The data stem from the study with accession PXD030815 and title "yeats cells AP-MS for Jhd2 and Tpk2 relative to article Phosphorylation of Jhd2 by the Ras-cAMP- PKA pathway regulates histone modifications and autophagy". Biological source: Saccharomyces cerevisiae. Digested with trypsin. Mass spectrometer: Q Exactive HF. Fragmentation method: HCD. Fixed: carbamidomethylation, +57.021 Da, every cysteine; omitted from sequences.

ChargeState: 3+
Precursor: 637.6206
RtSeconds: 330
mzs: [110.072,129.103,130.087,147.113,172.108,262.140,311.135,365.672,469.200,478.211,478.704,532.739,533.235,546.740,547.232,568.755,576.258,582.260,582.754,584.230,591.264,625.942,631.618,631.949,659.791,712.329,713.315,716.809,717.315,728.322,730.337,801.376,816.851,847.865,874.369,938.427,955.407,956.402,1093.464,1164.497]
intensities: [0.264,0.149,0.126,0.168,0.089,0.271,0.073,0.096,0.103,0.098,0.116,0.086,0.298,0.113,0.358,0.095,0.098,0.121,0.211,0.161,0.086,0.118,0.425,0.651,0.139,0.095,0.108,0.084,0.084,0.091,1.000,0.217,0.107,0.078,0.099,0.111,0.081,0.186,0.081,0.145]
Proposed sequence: QAQQHHQDHAPGNAEDK (99%)
Calculated monoisotopic mass: 1909.8415 Da | Precursor error: -0.8 ppm | Explained intensity: 92% | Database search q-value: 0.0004 | Protein: Transcription elongation factor S-II (DST1, P07273) | Protein positions: 84-100
Ion assignments: 147.113 -> y1; 262.140 -> y2; 576.258 -> y5; 801.376 -> y8; 938.427 -> y9; 659.791 -> y12(2+); 728.322 -> y13(2+); 730.337 -> b6; 365.672 -> b6(2+); 591.264 -> b10(2+); 129.103 -> y1-H2O; 130.087 -> y1-NH3; 847.865 -> y15-NH3(2+); 311.135 -> b3-NH3; 712.329 -> b6-H2O; 713.315 -> b6-NH3; 955.407 -> b8-H2O; 956.402 -> b8-NH3; 478.211 -> b8-H2O(2+); 478.704 -> b8-NH3(2+); 1093.464 -> b9-NH3; 546.740 -> b9-H2O(2+); 547.232 -> b9-NH3(2+); 1164.497 -> b10-NH3; 582.260 -> b10-H2O(2+); 582.754 -> b10-NH3(2+); 716.809 -> b13-NH3(2+); 816.851 -> b15-NH3(2+); 874.369 -> b16-NH3(2+); 172.108 -> a2; 631.618 -> precursor-H2O(3+); 631.949 -> precursor-NH3(3+); 469.200 -> internal PGNAE; 584.230 -> internal PGNAED; 110.072 -> imm. H; 717.315 -> b13-NH3(2+) isotope